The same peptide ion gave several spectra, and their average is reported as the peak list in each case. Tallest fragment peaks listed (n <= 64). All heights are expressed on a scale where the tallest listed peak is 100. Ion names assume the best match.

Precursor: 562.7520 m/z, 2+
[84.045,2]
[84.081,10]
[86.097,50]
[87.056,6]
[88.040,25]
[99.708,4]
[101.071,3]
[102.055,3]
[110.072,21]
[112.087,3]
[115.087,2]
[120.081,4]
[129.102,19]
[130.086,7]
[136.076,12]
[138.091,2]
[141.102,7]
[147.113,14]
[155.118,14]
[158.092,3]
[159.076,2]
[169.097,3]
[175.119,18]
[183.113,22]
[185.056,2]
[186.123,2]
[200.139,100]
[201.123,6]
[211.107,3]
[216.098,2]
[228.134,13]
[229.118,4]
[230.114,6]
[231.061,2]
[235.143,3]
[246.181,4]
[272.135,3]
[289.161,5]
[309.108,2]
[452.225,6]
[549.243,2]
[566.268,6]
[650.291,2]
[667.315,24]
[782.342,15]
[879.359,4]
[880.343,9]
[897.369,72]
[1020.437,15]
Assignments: 175.119: y1 +R, 289.161: y2 +N, 452.225: y3 +Y, 566.268: y4 +N, 667.315: y5 +T, 782.342: y6 +D, 897.369: y7 +N(deam), 228.134: b2 +NL, 158.092: y1-NH3, 272.135: y2-NH3, 549.243: y4-NH3, 650.291: y5-NH3, 879.359: y7-H2O, 880.343: y7-NH3, 211.107: b2-NH3, 87.056: a1, 200.139: a2, 201.123: LN(deam)-CO internal, 216.098: TN internal, 229.118: LN(deam) internal, 231.061: N(deam)D internal, 86.097: imm. L/I, 88.040: imm. D, 112.087: imm. R-NH3, 136.076: imm. Y
Candidates:
- NLN(deam)DTNYNR (firm)
Calculated mass: 1123.4894 Da; Intensity explained: 70%; Taxon: Escherichia coli; Residues the ladder does not order: N1-L2

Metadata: Sample organism: Escherichia coli. The data were collected using HCD fragmentation.